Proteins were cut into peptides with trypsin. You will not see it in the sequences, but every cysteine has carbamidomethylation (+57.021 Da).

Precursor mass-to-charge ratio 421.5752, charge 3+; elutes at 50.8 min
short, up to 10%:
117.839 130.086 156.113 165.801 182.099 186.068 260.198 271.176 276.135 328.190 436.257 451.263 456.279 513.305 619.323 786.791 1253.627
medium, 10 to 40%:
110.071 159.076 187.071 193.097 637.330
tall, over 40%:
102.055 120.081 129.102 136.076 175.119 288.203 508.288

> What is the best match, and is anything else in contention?
LKVDLGEGYLR
Confidence in the match: 0.98

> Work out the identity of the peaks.
102.055 [imm(E)] | 136.076 [imm(Y)] | 159.076 [int. GE-CO] | 175.119 [y1] | 187.071 [int. GE] | 271.176 [y2-NH3] | 288.203 [y2] | 328.190 [int. VDL] | 451.263 [y3] | 456.279 [b4] | 508.288 [y4] | 619.323 [y5-H2O] | 637.330 [y5]

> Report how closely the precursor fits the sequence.
The theoretical value, m/z 421.5750, yields a relative error of +0.6 ppm.

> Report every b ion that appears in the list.
b4.

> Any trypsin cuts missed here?
Total missed: 1 (after K2).